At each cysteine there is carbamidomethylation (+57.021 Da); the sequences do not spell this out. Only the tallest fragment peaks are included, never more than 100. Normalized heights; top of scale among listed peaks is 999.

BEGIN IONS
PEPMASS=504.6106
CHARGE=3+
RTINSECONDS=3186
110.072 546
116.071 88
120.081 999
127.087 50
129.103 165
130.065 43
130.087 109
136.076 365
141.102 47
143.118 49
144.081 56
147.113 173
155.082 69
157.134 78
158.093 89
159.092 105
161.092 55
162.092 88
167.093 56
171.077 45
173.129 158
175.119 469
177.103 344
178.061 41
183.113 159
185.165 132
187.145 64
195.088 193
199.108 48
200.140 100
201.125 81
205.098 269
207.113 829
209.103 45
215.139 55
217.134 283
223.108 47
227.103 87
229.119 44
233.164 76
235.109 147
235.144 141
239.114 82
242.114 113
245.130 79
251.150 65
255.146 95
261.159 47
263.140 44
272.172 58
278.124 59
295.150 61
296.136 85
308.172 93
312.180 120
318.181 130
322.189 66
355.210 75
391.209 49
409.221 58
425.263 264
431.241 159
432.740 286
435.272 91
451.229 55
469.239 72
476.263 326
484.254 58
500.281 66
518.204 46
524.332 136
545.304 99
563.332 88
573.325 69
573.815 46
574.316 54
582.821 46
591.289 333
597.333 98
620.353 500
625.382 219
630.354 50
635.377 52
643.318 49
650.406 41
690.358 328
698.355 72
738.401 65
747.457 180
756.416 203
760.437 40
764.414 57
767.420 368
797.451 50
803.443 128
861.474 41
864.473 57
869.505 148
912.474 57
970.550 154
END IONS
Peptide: SFIGHTLMTVLHR (confidence 99%)
Modified residues: none
Elemental formula: C68H110N20O17S
Explained intensity: 38%
Bond coverage: 9 of 12
Measured neutral mass: 1510.810 Da
Fragment matches: 175.119 y1, 312.180 y2, 425.263 y3, 524.332 y4, 625.382 y5, 869.505 y7, 970.550 y8, 582.821 y10(2+), 235.109 b2, 643.318 b6, 158.093 y1-NH3, 295.150 y2-NH3, 545.304 y9-H2O(2+), 573.815 y10-H2O(2+), 630.354 y11-H2O(2+), 738.401 b7-H2O, 207.113 a2, 756.416 precursor(2+), 278.124 internal GHT-H2O, 296.136 internal GHT, 308.172 internal IGH, 318.181 internal FIG, 409.221 internal IGHT, 110.072 Imm-H, 120.081 Imm-F, 574.316 y10-H2O(2+) iso1

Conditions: Digestion protease: trypsin. Method used for fragmentation: HCD.